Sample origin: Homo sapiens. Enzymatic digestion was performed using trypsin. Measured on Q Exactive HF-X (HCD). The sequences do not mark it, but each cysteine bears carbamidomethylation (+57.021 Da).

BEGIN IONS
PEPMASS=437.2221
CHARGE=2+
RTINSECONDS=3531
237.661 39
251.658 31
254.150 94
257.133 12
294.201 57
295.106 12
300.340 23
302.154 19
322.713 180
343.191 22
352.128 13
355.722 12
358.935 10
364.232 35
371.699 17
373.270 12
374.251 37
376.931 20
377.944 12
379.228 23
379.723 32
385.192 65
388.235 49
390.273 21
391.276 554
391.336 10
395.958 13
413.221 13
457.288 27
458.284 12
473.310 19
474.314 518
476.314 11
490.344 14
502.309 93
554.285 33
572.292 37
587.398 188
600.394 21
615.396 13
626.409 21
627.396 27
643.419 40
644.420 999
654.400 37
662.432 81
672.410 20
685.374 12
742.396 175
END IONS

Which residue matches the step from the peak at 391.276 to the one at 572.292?
A difference of 181.016 is observed; it matches threonine (T) with phosphorylation, residue mass 181.014.

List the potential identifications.
MGIT[+79.9663]PLR[+6.0201] (confidence 95%) or MGLT[+79.9663]PLR[+6.0201] (confidence 5%)

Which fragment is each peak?
391.28 [y3], 572.29 [y4], 685.37 [y5], 343.19 [y5++], 742.40 [y6], 371.70 [y6++], 302.15 [b3], 374.25 [y3-NH3], 474.31 [y4-H3PO4], 554.29 [y4-H2O], 237.66 [y4-H3PO4++], 587.40 [y5-H3PO4], 294.20 [y5-H3PO4++], 644.42 [y6-H3PO4], 322.71 [y6-H3PO4++], 385.19 [b4-H3PO4], 388.24 [prec-H3PO4++], 295.11 [internal-IT[+79.9663]], 352.13 [internal-GIT[+79.9663]]

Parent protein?
General transcription factor 3C polypeptide 1 (GTF3C1, Q12789), residues 771 to 777 (other genes whose proteins hold it: 1).

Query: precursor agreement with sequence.
Against the calculated m/z of 437.2216, the error is +1.1 ppm.

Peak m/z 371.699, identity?
Ion: y6++. m/z: 371.699. Corresponds to the last 6 residues (GITPLR), charge 2+.

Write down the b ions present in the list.
b3.